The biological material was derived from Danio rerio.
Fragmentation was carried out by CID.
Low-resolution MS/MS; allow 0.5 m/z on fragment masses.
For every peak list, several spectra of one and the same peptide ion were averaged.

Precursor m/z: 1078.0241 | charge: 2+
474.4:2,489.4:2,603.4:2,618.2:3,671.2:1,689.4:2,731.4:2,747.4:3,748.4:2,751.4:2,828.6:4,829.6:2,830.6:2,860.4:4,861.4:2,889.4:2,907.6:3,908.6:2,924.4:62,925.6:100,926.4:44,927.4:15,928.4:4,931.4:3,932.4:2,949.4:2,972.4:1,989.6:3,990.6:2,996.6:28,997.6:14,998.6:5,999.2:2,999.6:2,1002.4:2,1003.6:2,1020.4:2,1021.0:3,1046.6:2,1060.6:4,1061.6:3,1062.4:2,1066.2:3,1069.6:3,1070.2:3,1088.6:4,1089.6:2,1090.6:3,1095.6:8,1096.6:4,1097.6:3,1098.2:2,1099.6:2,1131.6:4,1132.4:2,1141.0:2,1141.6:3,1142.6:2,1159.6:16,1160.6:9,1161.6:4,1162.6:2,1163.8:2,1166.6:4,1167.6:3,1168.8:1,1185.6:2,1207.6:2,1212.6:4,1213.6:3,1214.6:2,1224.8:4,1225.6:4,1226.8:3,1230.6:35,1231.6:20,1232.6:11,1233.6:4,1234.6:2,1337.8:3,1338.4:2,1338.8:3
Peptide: APLM[Oxidation]MEEIEVAPPQEGEIR, tentative; or APLMM[Oxidation]EEIEVAPPQEGEIR, tentative
These differ only in where the modification sits.
Fragment assignments (first sequence):
474.4,y4
603.4,y5
828.6,y7
925.6,y8
996.6,y9
1095.6,y10
1224.8,y11
1337.8,y12
931.4,b8
1060.6,b9
1159.6,b10
1230.6,b11
907.6,y8-18
1141.6,b10-18
1212.6,b11-18
829.6,y7 isotope
926.4,y8 isotope
932.4,b8 isotope
997.6,y9 isotope
1061.6,b9 isotope
1096.6,y10 isotope
1142.6,b10-18 isotope
1160.6,b10 isotope
1213.6,b11-18 isotope
1231.6,b11 isotope